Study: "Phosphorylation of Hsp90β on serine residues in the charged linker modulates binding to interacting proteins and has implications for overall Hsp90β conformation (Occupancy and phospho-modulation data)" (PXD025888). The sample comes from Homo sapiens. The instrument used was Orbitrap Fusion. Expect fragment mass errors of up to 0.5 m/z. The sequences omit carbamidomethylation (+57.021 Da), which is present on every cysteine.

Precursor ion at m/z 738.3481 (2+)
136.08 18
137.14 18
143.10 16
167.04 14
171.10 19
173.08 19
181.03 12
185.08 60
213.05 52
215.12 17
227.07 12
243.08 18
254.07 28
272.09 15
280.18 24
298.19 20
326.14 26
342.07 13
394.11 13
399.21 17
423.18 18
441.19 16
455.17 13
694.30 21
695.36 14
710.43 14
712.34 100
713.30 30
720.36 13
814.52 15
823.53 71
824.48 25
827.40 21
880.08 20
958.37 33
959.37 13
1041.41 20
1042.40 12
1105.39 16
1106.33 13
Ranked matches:
  AVTVM[Oxidation]MDPNSTQR[Label:13C(6)15N(4)] | 95%
  AVTVMM[Oxidation]DPNSTQR[Label:13C(6)15N(4)] | 5%
Positional isomers that this scan does not fully resolve.
Modified residues: oxidation on M5 and a heavy SILAC label on R13
Calculated monoisotopic mass: 1474.6784 Da
Explained intensity: 41%
Backbone bonds with an ion: 7 of 12
Neutral mass: 1474.682 Da
Peak annotations under the best match:
136.08 18 unknown
137.14 18 unknown
143.10 16 a2
167.04 14 y1-H2O
171.10 19 b2
173.08 19 unknown
181.03 12 unknown
185.08 60 y1
213.05 52 unknown
215.12 17 unknown
227.07 12 unknown
243.08 18 unknown
254.07 28 b3-H2O
272.09 15 b3
280.18 24 unknown
298.19 20 unknown
326.14 26 unknown
342.07 13 unknown
394.11 13 unknown
399.21 17 unknown
423.18 18 unknown
441.19 16 unknown
455.17 13 unknown
694.30 21 unknown
695.36 14 unknown
710.43 14 unknown
712.34 100 y6
713.30 30 y6 iso1
720.36 13 unknown
814.52 15 unknown
823.53 71 unknown
824.48 25 unknown
827.40 21 y7
880.08 20 unknown
958.37 33 y8
959.37 13 y8 iso1
1041.41 20 unknown
1042.40 12 unknown
1105.39 16 y9
1106.33 13 y9 iso1